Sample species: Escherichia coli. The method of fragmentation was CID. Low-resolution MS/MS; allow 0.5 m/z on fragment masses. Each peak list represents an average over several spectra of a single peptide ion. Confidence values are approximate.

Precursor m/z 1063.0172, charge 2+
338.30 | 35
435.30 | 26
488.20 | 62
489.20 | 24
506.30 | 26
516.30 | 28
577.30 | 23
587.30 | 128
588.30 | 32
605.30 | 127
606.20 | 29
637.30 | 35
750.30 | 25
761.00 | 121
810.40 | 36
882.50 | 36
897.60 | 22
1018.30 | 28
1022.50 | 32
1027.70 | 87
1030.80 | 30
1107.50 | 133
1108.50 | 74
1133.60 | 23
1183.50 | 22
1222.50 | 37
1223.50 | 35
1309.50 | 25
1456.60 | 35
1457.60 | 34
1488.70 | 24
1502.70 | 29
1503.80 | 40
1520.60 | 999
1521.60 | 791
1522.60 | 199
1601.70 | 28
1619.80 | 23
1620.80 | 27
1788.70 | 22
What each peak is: {"y_2 +YR": 338.30, "y_5 +LAD": 637.30, "y_6 +I": 750.30, "y_7 +M[+15.9949]": 897.60, "y_9 +PL": 1107.50, "y_10 +D": 1222.50, "y_11 +S": 1309.50, "y_13 +PN": 1520.60, "y_13(2+)": 761.00, "y_14 +V": 1619.80, "y_14(2+)": 810.40, "b_6": 605.30, "b_10": 1018.30, "b_14": 1488.70, "y_13-H2O": 1502.70, "y_13-NH3": 1503.80, "y_16-NH3": 1788.70, "b_5-H2O": 488.20, "b_6-H2O": 587.30, "a_6": 577.30, "b_5-H2O M+1": 489.20, "b_6-H2O M+1": 588.30, "b_6 M+1": 606.20, "y_9 M+1": 1108.50, "y_10 M+1": 1223.50, "y_13 M+1": 1521.60, "y_14 M+1": 1620.80}
Peptide call: TFADAVPNSDPLM[+15.9949]ILADYR, near certain
PTMs: oxidation on M13
Elemental formula: C94H145N23O31S
From protein: Periplasmic trehalase (treA, P13482)
Protein positions: 62-80
Residues whose order the peaks leave open: T1-A5, P7-N8, P11-L12, L15-D17, Y18-R19